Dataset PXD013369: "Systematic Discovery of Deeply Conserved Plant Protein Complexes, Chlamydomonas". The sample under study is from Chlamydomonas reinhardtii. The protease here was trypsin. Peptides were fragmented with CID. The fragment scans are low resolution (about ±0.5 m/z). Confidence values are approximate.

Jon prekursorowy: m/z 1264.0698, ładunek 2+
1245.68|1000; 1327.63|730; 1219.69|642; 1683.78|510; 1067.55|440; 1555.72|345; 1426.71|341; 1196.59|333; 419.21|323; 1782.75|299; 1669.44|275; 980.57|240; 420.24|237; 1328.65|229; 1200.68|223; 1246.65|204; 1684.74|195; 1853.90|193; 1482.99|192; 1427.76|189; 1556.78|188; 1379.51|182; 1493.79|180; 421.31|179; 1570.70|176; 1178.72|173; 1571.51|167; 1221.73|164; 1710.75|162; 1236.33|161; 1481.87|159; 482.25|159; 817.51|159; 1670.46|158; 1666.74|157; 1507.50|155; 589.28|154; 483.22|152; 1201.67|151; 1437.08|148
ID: LC[Carbamidomethyl]DVGEAVQEVMESYEVELDGR 99%
Modified residues: carbamidomethylation on C2
Theoretical neutral mass: 2526.1254 Da
Precursor mass error: -0.1 ppm
Matched intensity: 50%
Backbone bonds with an ion: 11 of 21
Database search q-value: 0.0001
Protein match: Methionine aminopeptidase 2 (CHLRE_16g652100v5, A8J9E6)
Protein's organism: Chlamydomonas reinhardtii
Observed mass: 2526.125 Da
Order taken from the database: L1-E6, E16-V17, E18-R22
Peak identities:
m/z 589.28: y5+
m/z 817.51: y7+
m/z 980.57: y8+
m/z 1067.55: y9+
m/z 1196.59: y10+
m/z 1200.68: b11+
m/z 1201.67: b11+ M+1
m/z 1327.63: y11+
m/z 1328.65: y11+ M+1
m/z 1426.71: y12+
m/z 1427.76: y12+ M+1
m/z 1555.72: y13+
m/z 1556.78: y13+ M+1
m/z 1666.74: y14-NH3+
m/z 1683.78: y14+
m/z 1684.74: y14+ M+1
m/z 1710.75: b15+
m/z 1782.75: y15+
m/z 1853.90: y16+